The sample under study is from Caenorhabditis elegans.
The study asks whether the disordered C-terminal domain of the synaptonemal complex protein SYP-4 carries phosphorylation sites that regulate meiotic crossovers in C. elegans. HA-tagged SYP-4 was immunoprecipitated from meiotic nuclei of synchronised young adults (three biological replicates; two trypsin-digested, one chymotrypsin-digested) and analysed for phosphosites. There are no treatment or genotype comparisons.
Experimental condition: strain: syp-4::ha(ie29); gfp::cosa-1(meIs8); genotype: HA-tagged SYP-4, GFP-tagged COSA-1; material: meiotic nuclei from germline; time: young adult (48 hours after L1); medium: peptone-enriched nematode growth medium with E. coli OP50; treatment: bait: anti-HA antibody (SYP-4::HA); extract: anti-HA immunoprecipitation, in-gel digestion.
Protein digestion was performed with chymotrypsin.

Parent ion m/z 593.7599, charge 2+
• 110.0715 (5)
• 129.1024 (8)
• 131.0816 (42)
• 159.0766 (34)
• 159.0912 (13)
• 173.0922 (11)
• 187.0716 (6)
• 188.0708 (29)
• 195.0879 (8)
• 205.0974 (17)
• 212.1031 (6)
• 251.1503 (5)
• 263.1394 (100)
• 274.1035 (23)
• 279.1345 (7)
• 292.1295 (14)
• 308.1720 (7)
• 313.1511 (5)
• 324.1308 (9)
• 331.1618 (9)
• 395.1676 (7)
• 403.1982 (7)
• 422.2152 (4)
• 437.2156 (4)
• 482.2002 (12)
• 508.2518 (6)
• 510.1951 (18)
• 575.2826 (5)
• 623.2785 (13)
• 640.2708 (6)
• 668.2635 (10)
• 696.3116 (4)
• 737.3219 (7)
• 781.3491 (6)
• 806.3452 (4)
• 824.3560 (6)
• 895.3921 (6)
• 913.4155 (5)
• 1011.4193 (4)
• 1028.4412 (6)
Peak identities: 205.0974 y1+; 292.1295 y2+; 913.4155 y8+; 1028.4412 y9+; 159.0766 b2+; 274.1035 b3+; 668.2635 b7+; 781.3491 b8+; 895.3921 b9+; 696.3116 y6-NH3+; 1011.4193 y9-NH3+; 131.0816 a2+; 640.2708 a7+; 308.1720 internal-GHI; 324.1308 internal-EGH; 395.1676 internal-AEGH; 422.2152 internal-GHIN; 437.2156 internal-EGHI; 110.0715 imm H; 159.0912 imm W
Peptide: SADAEGHINSW, 0.99
PTMs: none | Backbone bonds with an ion: 6 of 10 | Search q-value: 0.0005 | Protein match: Actin-interacting protein 1 (unc-78, Q11176) | Location: 341-351 | Organism: Caenorhabditis elegans | Order taken from the database: S1-A2, A4-H7